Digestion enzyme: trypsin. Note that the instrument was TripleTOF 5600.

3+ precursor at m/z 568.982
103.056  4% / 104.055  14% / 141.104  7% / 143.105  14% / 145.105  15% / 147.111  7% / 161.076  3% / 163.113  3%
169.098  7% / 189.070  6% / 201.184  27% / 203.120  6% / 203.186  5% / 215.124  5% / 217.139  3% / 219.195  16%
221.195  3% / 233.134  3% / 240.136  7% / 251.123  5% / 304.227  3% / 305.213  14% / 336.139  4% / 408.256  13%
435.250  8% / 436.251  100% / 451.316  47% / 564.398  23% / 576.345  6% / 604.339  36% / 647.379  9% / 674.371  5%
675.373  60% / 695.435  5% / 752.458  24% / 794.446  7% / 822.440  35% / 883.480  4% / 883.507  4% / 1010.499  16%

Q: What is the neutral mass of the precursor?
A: 1703.924 Da [(m/z − 1.00728) × 3].

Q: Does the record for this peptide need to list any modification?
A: Yes. To report: an iTRAQ 8-plex tag on the N-terminus and an iTRAQ 8-plex tag on K10.

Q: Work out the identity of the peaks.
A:
mz,ion
451.316,y1 +K[iTRAQ8plex]
564.398,y2 +L
695.435,y3 +M
752.458,y4 +G
883.507,y5 +M
436.251,b1 +[iTRAQ8plex]-M
604.339,b3 +PA
675.373,b4 +A
822.440,b5 +F
1010.499,b7 +MG
408.256,a1
576.345,a3
647.379,a4
794.446,a5
169.098,internal PA
305.213,cleaved tag

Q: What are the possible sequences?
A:
1) [iTRAQ8plex]-MPAAFMGMLK[iTRAQ8plex] (high)

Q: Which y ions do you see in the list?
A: y1, y2, y3, y4 and y5.

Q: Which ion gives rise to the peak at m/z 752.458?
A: The peak at m/z 752.458 is y4: the last 4 residues (GMLK), charge 1+.

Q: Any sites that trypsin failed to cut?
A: Count: 0.